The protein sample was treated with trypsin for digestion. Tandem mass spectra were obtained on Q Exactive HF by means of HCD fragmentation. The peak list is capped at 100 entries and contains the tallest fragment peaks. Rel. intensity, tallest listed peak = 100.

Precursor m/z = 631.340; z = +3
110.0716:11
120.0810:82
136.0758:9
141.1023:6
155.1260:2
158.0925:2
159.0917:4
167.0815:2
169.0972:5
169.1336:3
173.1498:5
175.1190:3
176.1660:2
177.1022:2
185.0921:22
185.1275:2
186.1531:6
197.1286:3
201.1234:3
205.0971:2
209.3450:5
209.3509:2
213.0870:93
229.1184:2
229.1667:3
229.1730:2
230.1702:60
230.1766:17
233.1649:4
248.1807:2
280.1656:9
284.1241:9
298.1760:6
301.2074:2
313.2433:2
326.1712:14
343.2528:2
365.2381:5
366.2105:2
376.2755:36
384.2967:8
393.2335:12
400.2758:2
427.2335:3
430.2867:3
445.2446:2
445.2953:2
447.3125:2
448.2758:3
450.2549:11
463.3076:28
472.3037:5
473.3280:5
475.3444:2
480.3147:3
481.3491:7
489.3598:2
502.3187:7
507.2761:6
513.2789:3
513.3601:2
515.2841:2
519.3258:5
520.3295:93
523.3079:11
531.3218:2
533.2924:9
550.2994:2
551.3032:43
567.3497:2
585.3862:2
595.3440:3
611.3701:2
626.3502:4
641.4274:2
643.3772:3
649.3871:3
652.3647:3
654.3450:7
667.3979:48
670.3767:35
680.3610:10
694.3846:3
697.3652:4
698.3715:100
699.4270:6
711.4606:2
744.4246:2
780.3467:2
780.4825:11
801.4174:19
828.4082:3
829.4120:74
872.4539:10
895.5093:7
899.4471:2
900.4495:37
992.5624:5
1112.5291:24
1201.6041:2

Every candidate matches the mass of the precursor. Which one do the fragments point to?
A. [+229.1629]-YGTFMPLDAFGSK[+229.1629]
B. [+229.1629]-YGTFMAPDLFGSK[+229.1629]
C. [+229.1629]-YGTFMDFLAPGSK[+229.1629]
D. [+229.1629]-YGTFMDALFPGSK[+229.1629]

Pick B, [+229.1629]-YGTFMAPDLFGSK[+229.1629].

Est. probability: 0.99
Explained peaks:
- b4, 698.3715
- y3, 520.3295
- PD internal, 213.0870
- imm(F), 120.0810
- b5, 829.4120
- whole tag, 230.1702
- y4, 667.3979
- b3, 551.3032
- b6, 900.4495
- y1, 376.2755
- a4, 670.3767
- y2, 463.3076
- b8, 1112.5291
- PD-28 internal, 185.0921
- a5, 801.4174
- PDL internal, 326.1712
- b1, 393.2335
- a3, 523.3079
- b2, 450.2549
- y5, 780.4825
- a6, 872.4539
- b4-18, 680.3610
- b3-18, 533.2924
- APD internal, 284.1241
- imm(Y), 136.0758
- y3-18, 502.3187
- y6, 895.5093
- AP-28 internal, 141.1023
- a1, 365.2381
- AP internal, 169.0972
- y7, 992.5624
- DL-28 internal, 201.1234
- y4-18, 649.3871
- FG internal, 205.0971
- DL internal, 229.1184
- FG-28 internal, 177.1022
- y2-18, 445.2953